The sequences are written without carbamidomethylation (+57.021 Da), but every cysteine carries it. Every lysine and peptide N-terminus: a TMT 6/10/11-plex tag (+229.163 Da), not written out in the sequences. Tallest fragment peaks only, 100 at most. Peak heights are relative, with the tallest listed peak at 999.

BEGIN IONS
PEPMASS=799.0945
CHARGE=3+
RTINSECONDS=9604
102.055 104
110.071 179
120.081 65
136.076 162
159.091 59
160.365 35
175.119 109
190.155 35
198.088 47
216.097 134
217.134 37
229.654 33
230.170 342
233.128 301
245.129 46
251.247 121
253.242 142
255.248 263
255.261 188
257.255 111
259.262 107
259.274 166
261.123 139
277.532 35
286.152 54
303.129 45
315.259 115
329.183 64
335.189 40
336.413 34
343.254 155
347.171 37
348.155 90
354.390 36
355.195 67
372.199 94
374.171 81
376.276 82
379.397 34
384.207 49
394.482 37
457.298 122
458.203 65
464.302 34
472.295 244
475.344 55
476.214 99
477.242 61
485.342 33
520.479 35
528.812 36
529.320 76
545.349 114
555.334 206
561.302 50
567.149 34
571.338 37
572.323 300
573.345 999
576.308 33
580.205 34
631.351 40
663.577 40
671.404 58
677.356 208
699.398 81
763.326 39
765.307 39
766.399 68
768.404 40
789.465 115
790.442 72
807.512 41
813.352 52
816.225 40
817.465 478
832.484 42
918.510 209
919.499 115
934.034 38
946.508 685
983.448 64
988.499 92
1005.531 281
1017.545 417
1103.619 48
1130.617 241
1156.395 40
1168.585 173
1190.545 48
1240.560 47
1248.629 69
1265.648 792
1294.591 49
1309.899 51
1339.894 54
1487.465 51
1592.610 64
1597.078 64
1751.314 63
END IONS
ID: IETPFEAIPYSQITVSSQR
Estimated probability: 99%
Modifications: only the fixed ones
Precursor error: -0.7 ppm
Bonds covered: 14 of 18
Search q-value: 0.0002
Species: Mytilus galloprovincialis
Observed mass: 2394.262 Da
Fragment matches:
ion	m/z
E immonium	102.055
F immonium	120.081
Y immonium	136.076
y1	175.119
SQ-H2O internal	198.088
SQ internal	216.097
PF-CO internal	217.134
cleaved tag	230.170
PY-CO internal	233.128
PF internal	245.129
PY internal	261.123
y2-NH3	286.152
SSQ internal	303.129
a1	315.259
SQI internal	329.183
b1	343.254
FEA internal	348.155
y3-H2O	372.199
PFE internal	374.171
b2	472.295
PYSQ internal	476.214
y4	477.242
a3	545.349
b3-H2O	555.334
b3	573.345
y5	576.308
y6	677.356
a5	789.465
y7	790.442
b5	817.465
a6	918.510
b6	946.508
y9-NH3	988.499
y9	1005.531
b7	1017.545
y10	1168.585
y11-NH3	1248.629
y11	1265.648

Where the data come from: Sample from Mytilus galloprovincialis. Sample details: material: oocytes; multiplexed conditions: seawater control, DMSO 1.5 M, ethylene glycol 1.5 M, each cryoprotectant with flash freezing or monitored slow freezing; fraction: 5. Protease used: trypsin. The instrument in this experiment was LTQ Orbitrap Elite.